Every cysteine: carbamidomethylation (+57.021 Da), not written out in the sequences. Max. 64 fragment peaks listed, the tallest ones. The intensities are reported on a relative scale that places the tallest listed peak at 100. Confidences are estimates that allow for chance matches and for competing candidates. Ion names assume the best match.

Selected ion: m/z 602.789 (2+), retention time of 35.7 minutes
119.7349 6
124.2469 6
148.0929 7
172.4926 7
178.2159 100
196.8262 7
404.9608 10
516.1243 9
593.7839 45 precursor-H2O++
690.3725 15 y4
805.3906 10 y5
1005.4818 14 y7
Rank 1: QAAEDK(+114.04)SWR
Match probability: 90%
Alternatives: none
Mods: a diglycine remnant of ubiquitin on K6; Elemental formula: C50H77N17O18; Matched intensity: 36%; Precursor neutral mass: 1203.563 Da

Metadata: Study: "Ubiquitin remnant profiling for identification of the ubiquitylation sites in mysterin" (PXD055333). In terms of species, the sample is from Homo sapiens. Experimental condition: strain: HEK293T; material: cells; genotype: mysterin wild type overexpression; extract: K-ε-GG ubiquitin remnant peptide enrichment. Enzyme used for proteolysis: trypsin. Note that the data were acquired on Orbitrap Fusion Lumos with HCD fragmentation.